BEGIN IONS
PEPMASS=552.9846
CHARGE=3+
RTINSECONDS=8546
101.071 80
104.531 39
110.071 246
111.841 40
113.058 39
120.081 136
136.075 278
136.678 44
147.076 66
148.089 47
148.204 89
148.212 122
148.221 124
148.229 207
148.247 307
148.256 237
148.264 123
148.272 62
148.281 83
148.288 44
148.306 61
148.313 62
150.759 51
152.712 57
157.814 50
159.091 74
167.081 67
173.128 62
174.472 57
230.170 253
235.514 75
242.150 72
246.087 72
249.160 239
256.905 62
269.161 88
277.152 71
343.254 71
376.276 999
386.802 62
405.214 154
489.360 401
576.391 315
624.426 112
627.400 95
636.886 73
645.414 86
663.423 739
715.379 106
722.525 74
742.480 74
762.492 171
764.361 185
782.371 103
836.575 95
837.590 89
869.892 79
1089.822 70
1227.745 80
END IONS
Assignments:
376.276  y1
489.360  y2
576.391  y3
663.423  y4
762.492  y5
277.152  b2
405.214  b3
782.371  b6
645.414  y4-H2O
764.361  b6-H2O
249.160  a2
242.150  int. IQ
101.071  Imm-Q
120.081  Imm-F
136.075  Imm-Y
230.170  tag ion
Top candidate: YIQFETLVSSIK(tmt), 99%
Monoisotopic mass: 1655.9337 Da
Precursor error: -1.1 ppm
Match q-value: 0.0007
From protein: Flavin-containing monooxygenase (LOC101086441, A0ABI7WA93)
Location: 103-114
Protein's organism: Felis catus
Observed mass: 1655.932 Da

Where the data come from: Derived from Felis catus. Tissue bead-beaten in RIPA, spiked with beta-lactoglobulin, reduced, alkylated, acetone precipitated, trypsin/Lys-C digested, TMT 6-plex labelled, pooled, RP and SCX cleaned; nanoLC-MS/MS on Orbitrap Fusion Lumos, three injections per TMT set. Recorded for this sample: material: kidney medulla. Digest: trypsin. MS instrument: Orbitrap Fusion Lumos.